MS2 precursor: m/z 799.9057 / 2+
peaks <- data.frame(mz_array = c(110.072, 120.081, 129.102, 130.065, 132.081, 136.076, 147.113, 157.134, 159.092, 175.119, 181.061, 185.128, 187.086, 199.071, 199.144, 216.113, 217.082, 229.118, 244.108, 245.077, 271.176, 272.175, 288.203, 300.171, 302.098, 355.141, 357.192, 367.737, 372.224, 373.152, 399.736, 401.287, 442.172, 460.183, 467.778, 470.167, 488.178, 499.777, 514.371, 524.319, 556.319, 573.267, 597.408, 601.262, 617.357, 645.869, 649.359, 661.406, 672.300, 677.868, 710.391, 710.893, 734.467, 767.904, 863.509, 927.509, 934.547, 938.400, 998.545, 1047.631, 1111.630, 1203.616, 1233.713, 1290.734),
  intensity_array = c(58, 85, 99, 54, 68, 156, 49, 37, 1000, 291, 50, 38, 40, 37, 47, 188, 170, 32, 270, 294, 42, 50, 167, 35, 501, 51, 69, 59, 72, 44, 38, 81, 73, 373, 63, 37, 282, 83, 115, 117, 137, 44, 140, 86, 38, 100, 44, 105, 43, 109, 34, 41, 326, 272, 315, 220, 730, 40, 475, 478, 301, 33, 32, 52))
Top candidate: DEGWLAEHM(ox)LILR
How sure: 0.99
Modified residues: oxidation on M9; Chemical formula: C71H111N19O21S; Calculated monoisotopic mass: 1597.7923 Da; Precursor error: +2.9 ppm; Cleavages seen: 11 of 12; Protein match: Phosphoenolpyruvate carboxykinase [GTP] (pckG, A3DJE3); Location: 237-249; Species: Acetivibrio thermocellus
Peak identities: 110.072: imm(H); 157.134: int(LA-CO); 159.092: imm(W); 175.119: y1; 185.128: int(LA); 216.113: int(GW-CO); 217.082: a2; 244.108: int(GW); 245.077: b2; 271.176: y2-NH3; 272.175: int(WL-CO); 288.203: y2; 300.171: int(WL); 302.098: b3; 355.141: int(EGW-H2O); 357.192: int(GWL); 367.737: y6-CH4SO^2; 373.152: int(EGW); 399.736: y6^2; 401.287: y3; 460.183: a4; 467.778: y8-CH4SO^2; 470.167: b4-H2O; 488.178: b4; 499.777: y8^2; 514.371: y4; 524.319: y9-CH4SO^2; 556.319: y9^2; 573.267: a5; 597.408: y5-CH4SO; 601.262: b5; 617.357: y10-CH4SO^2; 645.869: y11-CH4SO^2; 649.359: y10^2; 661.406: y5; 672.300: b6; 677.868: y11^2; 734.467: y6-CH4SO; 767.904: prec-CH4SO^2; 863.509: y7-CH4SO; 927.509: y7; 934.547: y8-CH4SO; 938.400: b8; 998.545: y8; 1047.631: y9-CH4SO; 1111.630: y9; 1233.713: y10-CH4SO; 1290.734: y11-CH4SO

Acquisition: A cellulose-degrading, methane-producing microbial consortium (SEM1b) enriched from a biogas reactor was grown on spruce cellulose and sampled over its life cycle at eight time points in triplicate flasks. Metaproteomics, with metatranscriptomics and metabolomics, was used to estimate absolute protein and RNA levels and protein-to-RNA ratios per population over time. The sample: organism: SEM1b microbial consortium (Ruminiclostridium thermocellum, Coprothermobacter proteolyticus, Methanothermobacter thermautotrophicus and others); material: cells from culture; medium: spruce cellulose medium; time: 23 h. For digestion, trypsin was used. Spectra were recorded on Q Exactive using HCD fragmentation.